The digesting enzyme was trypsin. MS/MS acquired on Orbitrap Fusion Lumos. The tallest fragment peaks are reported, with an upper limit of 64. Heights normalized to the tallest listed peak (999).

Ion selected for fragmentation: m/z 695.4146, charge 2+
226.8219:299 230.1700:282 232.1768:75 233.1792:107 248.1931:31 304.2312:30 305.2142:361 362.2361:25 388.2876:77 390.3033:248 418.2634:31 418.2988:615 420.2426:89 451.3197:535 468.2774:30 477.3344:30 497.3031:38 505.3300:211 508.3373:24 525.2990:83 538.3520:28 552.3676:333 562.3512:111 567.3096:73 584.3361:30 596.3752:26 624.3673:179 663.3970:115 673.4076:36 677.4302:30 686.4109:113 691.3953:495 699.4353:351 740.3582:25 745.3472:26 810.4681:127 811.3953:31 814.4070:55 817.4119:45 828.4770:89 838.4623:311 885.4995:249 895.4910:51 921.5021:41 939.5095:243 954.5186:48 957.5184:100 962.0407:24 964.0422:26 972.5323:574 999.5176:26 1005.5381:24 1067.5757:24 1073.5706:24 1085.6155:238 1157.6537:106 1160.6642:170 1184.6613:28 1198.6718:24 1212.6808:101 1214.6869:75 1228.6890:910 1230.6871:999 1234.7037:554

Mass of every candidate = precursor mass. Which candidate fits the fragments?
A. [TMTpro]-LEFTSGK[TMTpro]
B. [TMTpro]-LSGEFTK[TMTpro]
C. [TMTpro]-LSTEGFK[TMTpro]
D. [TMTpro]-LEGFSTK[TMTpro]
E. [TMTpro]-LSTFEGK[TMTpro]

Answer: B
Looking at matched b and y ions, we get 5 for A, 12 for B, 6 for C, 6 for D and 7 for E.

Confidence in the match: very strong
Peak identities: tag ion = 305.2142, a1 = 390.3033, b1 = 418.2988, y1 = 451.3197, a2 = 477.3344, b2 = 505.3300, y2 = 552.3676, b3 = 562.3512, a4 = 663.3970, precursor-H2O++ = 686.4109, b4 = 691.3953, y3 = 699.4353, y4-H2O = 810.4681, y4 = 828.4770, b5 = 838.4623, y5 = 885.4995, b6-H2O = 921.5021, b6 = 939.5095, y6-H2O = 954.5186, y6 = 972.5323